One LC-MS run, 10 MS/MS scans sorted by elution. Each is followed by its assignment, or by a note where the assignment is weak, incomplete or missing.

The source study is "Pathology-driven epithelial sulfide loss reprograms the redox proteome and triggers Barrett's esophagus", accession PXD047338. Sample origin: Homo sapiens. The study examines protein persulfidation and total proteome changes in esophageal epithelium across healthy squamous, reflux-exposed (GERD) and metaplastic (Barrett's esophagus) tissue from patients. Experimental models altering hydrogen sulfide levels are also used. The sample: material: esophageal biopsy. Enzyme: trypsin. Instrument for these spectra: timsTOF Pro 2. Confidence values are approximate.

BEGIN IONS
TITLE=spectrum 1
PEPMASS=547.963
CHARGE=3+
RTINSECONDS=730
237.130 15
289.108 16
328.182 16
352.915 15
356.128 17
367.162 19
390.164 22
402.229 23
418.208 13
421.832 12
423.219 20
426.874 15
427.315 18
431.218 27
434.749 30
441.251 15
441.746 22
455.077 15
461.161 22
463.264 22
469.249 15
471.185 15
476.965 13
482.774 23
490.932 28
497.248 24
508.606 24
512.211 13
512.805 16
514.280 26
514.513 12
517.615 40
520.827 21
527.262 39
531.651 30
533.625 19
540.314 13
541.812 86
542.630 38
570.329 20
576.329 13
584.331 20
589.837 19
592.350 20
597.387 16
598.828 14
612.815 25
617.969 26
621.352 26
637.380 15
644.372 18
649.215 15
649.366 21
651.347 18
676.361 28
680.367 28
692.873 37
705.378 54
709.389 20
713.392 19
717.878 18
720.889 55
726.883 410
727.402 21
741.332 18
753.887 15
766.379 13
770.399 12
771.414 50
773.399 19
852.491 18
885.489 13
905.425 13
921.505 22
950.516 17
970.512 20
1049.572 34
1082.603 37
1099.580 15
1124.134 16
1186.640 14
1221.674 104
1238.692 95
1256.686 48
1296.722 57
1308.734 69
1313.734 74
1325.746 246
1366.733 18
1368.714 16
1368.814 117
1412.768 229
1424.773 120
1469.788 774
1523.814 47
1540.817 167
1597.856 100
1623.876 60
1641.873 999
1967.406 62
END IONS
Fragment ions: y10 (1082.603); y10 2+ (541.812); y12 +GV (1238.692); y13 +S (1325.746); y14 +S (1412.768); y15 +G (1469.788); y16 +A (1540.817); y16 3+ (514.280); y9-NH3 2+ (482.774); y12-NH3 (1221.674); y13-NH3 (1308.734); y15-NH3 2+ (726.883); y16-NH3 (1523.814); precursor (1641.873)
Best hit: TAGSSGVTAGRPRPTAR [90%]
Chemical formula: C66H116N26O23
Monoisotopic mass: 1640.8707 Da
Bond coverage: 6 of 16
Organism: Homo sapiens
Order not shown by the fragments: G6-V7, T8-R17

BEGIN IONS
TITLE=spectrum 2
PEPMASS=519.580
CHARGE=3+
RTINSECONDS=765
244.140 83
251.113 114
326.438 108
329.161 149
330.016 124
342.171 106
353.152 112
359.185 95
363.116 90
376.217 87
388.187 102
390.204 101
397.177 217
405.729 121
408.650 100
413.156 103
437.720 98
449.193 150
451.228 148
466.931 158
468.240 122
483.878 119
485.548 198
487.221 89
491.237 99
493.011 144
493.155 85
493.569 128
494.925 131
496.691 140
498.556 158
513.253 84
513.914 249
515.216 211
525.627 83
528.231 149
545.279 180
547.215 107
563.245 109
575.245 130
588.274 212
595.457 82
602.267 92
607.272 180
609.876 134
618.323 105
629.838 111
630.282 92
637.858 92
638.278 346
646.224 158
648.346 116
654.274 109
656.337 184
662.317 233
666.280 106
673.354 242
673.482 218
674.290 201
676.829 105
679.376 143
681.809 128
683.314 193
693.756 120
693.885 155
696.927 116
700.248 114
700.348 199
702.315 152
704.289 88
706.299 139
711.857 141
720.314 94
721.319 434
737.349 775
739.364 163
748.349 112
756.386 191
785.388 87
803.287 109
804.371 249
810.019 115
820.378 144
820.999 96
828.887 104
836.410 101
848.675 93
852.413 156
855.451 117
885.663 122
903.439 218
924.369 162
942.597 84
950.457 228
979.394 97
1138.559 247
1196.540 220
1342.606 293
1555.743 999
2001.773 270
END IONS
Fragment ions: y4 (491.237); y5 +M(ox) (638.278); y6 +V (737.349); y7 +V (836.410); y8 +N (950.457); b3 +KTE (359.185); b5 +TM(ox) (607.272); b6 +N (721.319); b7 +V (820.378); y6-NH3 (720.314); y12-NH3 2+ (706.299); b3-NH3 (342.171); b6-NH3 (704.289); b7-CH4SO (756.386); b8-CH4SO (855.451); b8-H2O 2+ (451.228); precursor-NH3 3+ (513.914)
Best hit: KTETM(ox)NVVM(ox)ETNK [90%]
Chemical formula: C62H109N17O25S2
Monoisotopic mass: 1555.7222 Da
Bond coverage: 6 of 12
Organism: Homo sapiens
Order not shown by the fragments: K1-E3, T4-M5, E10-K13

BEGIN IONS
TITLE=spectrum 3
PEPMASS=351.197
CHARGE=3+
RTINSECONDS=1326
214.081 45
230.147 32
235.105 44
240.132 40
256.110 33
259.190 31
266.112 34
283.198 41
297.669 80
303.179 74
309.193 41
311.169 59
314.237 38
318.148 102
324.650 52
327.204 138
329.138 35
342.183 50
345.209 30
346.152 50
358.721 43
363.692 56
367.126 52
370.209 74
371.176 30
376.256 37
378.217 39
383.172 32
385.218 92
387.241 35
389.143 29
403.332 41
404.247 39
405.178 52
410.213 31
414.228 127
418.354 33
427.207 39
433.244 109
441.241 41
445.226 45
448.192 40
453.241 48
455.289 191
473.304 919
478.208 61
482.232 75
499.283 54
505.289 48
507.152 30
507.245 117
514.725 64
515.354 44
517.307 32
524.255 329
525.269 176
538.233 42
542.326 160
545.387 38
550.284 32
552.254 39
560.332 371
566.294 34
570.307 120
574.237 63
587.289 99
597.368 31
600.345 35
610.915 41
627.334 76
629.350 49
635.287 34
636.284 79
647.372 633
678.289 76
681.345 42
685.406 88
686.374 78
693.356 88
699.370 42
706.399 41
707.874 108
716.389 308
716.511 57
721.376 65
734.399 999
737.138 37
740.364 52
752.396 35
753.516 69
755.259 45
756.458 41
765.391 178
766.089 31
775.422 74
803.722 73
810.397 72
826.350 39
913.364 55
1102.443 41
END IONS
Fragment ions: y3 +TKK (376.256); y4 +P (473.304); y5 +S (560.332); y6 +S (647.372); y7 +S (734.399); y8 2+ +F (441.241); b9 2+ (453.241); y4-H2O (455.289); y5-H2O (542.326); y6-H2O (629.350); y7-H2O (716.389); PTK-H2O internal (309.193); PTK internal (327.204)
Best hit: LGFSSSPTKK [99%]
Chemical formula: C47H78N12O15
Monoisotopic mass: 1050.5710 Da
Bond coverage: 7 of 9
Organism: Homo sapiens
Order not shown by the fragments: L1-G2, T8-K9

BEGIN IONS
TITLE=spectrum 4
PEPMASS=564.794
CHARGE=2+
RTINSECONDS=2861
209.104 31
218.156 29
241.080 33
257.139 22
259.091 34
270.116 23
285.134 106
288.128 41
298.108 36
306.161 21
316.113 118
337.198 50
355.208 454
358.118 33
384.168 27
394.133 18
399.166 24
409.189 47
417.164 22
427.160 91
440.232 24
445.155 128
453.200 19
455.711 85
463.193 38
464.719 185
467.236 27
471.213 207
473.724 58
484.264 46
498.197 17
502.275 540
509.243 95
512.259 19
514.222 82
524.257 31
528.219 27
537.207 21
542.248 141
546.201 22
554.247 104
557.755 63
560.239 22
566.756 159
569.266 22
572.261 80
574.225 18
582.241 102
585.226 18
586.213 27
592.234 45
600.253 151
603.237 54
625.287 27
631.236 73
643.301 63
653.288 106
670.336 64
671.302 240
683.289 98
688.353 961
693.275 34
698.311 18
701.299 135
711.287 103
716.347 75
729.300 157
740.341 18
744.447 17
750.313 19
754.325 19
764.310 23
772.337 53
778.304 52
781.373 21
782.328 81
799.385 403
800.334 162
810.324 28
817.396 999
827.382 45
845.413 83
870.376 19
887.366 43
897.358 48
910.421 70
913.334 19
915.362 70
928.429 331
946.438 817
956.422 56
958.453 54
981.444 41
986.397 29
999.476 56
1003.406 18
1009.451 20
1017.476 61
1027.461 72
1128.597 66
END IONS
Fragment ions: y4 (569.266); y5 +F (716.347); y6 +T (817.396); b6 (688.353); y6-H2O (799.385)
Best hit: TIPTFQM(ox)FK [80%]

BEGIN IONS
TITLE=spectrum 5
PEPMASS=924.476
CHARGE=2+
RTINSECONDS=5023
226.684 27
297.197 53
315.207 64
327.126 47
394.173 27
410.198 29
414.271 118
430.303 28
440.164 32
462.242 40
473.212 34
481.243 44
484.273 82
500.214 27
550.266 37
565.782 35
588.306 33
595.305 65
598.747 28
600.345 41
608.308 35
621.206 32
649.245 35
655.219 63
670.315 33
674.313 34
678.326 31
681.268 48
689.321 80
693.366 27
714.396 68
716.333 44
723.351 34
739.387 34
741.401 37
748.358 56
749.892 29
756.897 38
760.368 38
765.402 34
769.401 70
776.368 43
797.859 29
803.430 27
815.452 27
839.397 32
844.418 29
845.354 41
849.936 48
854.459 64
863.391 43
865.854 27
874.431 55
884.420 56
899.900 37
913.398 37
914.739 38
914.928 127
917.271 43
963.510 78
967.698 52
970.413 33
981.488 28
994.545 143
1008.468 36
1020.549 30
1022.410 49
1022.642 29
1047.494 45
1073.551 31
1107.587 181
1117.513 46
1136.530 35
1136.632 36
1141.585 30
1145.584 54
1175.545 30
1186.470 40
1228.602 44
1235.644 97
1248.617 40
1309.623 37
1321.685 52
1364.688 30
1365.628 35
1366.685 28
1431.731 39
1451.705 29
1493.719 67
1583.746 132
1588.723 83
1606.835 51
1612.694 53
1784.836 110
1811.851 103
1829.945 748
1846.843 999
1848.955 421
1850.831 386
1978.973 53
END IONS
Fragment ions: y3 +PAK (315.207); y4 +V (414.271); y5 +W (600.345); y9 (1020.549); y10 +S (1107.587); y11 +Q (1235.644); y12 +E (1364.688); y13 +E (1493.719); y14 +I (1606.835); b4 (484.273); b11 (1248.617); b5-H2O (595.305); b10-H2O (1117.513)
Best hit: QIIEEQSGSYIWVPAK [90%]
Chemical formula: C85H130N20O26
Monoisotopic mass: 1846.9465 Da
Bond coverage: 9 of 15
Organism: Homo sapiens
Order not shown by the fragments: Q1-I2, G8-I11, P14-K16

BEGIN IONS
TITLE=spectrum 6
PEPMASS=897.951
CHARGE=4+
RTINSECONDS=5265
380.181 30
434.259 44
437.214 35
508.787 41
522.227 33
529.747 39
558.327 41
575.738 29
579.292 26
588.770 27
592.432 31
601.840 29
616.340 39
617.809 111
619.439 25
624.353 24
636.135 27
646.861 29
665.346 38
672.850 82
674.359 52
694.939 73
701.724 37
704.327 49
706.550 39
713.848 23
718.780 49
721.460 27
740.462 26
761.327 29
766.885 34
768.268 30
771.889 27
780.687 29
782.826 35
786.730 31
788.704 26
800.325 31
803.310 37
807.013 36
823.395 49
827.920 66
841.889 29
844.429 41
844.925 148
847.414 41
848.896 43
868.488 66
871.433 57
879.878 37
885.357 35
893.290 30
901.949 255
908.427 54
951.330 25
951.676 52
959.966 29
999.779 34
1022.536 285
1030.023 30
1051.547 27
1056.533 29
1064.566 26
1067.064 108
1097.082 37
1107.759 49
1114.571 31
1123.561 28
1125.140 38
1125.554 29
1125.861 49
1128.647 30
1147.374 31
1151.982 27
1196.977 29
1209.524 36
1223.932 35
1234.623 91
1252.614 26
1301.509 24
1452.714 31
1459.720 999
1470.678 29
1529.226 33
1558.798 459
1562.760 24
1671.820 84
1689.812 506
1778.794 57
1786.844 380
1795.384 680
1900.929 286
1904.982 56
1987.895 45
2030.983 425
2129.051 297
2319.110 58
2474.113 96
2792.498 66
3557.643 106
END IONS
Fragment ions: y9 (1022.536); y11 +PD (1234.623); y11 2+ (617.809); y13 +PQ (1459.720); y14 +V (1558.798); y15 2+ +E (844.429); b7 (868.488); b11 2+ (672.850); b14 +SEE (1689.812); b15 2+ +I (901.949); b17 +VE (2030.983); b13-H2O 2+ (771.889); b14-H2O (1671.820); b18-H2O 2+ (1056.533); PNQP internal (437.214)
Best hit: RPPLKEFFVDDSEEIVEVPQPDPNQPKPEGR [90%]
Chemical formula: C160H246N42O52
Monoisotopic mass: 3587.7896 Da
Bond coverage: 9 of 30
Organism: Homo sapiens
Order not shown by the fragments: R1-F7, F8-D11, S12-E14, P19-Q20, P21-D22, P23-R31

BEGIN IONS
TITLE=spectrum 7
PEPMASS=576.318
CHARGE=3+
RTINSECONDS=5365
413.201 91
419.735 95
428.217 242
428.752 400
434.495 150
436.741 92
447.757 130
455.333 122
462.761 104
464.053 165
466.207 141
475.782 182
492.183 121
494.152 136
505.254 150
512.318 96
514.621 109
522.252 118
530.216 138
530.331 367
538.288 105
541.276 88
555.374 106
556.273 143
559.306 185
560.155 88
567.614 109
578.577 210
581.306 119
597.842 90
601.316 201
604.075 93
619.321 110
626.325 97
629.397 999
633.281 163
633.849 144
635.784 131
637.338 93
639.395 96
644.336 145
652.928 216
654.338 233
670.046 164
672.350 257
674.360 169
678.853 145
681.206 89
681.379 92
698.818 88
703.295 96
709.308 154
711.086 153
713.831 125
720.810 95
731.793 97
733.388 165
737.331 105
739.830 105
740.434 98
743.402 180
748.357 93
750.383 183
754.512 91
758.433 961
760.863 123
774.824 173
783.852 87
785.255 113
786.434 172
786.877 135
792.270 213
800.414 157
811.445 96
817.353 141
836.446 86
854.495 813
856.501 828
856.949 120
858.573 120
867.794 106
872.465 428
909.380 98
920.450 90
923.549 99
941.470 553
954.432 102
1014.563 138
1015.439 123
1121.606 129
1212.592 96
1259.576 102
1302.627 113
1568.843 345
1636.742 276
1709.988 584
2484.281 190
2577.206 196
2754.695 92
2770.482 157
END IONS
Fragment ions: y4 (530.331); y5 +V (629.397); y6 +E (758.433); b5 (601.316); b6 +A (672.350); b8 +LS (872.465); b8 2+ (436.741); y4-H2O (512.318); y6-H2O (740.434); y7-NH3 2+ (419.735); y8-H2O 2+ (462.761); b6-H2O (654.338); b8-NH3 2+ (428.217); b10-NH3 2+ (541.276); SPEV internal (413.201); PEVLEL internal (681.379)
Best hit: TKLEEALSPEVLELR [90%]
Chemical formula: C76H131N19O26
Monoisotopic mass: 1725.9513 Da
Bond coverage: 6 of 14
Organism: Homo sapiens
Order not shown by the fragments: T1-E5, L7-S8, L12-R15

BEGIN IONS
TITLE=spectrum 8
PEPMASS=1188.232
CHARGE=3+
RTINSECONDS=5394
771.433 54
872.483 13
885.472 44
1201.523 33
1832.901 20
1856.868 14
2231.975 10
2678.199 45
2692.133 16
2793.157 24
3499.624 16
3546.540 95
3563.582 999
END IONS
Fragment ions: y9 (885.472); b25 (2678.199)
Best hit: (ac)-M(ox)DSAGQDINLNSPNKGLLSDSM(ox)TDVPVDTGVAAR [60%]

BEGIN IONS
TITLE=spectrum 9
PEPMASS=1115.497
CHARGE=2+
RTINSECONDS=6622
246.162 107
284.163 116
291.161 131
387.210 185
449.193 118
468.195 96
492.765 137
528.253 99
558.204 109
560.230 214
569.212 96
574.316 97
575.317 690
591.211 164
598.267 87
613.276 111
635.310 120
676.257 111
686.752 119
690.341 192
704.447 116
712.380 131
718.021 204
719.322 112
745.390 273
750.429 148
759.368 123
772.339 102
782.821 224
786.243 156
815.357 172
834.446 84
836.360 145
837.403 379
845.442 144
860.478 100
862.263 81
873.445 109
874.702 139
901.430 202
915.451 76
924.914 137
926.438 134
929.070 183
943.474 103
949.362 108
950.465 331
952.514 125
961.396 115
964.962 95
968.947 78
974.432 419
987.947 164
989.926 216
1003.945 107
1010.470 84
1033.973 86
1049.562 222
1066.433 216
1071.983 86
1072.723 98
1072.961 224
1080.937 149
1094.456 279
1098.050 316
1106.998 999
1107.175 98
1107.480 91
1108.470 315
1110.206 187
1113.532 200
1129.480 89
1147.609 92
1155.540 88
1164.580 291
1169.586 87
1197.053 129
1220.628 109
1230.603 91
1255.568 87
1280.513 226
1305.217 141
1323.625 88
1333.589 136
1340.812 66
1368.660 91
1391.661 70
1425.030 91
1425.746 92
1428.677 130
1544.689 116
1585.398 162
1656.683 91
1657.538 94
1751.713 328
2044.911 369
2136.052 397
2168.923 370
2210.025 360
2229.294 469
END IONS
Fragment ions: y5 (575.317); y6 +D (690.341); y7 +F (837.403); y9 +VI (1049.562); y10 +D (1164.580); y18 2+ (1071.983); b3 +SPV (284.163); b5 +EM(ox) (560.230); b11 (1280.513); precursor-NH3 2+ (1106.998)
Best hit: SPVEM(ox)DEDFDVIFDPYAPK [99%]
Chemical formula: C101H144N20O35S
Monoisotopic mass: 2228.9824 Da
Bond coverage: 9 of 18
Organism: Homo sapiens
Order not shown by the fragments: P2-V3, E4-M5, D6-F9, P15-K19

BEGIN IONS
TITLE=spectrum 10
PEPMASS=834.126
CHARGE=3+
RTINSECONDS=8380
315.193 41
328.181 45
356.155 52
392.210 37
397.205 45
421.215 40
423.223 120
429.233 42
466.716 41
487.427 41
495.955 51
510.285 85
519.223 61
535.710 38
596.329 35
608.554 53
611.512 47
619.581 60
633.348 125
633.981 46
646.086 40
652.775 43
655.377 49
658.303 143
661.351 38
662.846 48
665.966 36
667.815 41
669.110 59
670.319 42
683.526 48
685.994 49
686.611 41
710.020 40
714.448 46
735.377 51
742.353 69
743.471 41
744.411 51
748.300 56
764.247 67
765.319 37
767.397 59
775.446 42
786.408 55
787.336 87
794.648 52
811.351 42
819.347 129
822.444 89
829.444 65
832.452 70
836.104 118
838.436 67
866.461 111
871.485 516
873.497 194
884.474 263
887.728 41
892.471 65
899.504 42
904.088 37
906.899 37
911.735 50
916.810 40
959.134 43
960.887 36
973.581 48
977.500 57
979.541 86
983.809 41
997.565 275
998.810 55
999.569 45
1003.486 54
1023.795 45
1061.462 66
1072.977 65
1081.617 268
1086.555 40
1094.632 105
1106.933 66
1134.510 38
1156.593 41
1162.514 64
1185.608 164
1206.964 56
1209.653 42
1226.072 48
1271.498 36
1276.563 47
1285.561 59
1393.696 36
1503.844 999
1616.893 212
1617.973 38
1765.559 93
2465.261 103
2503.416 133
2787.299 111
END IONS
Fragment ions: y6 (661.351); y8 +PL (871.485); y10 +PI (1081.617); y12 2+ +VE (655.377); y14 +PP (1503.844); b3 +DLV (328.181); b4 +T (429.233); b8 (884.474); b9 +L (997.565); b5-H2O (510.285); b7-H2O (767.397); b8-H2O (866.461); b9-H2O (979.541); PLGE internal (397.205); PPVE internal (423.223)
Best hit: DLVTVEQVLPPVEPIPLGELSQK [90%]
Chemical formula: C114H190N26O36
Monoisotopic mass: 2499.3836 Da
Bond coverage: 8 of 22
Organism: Homo sapiens
Order not shown by the fragments: D1-V3, V5-V8, V12-E13, P14-I15, P16-L17, G18-K23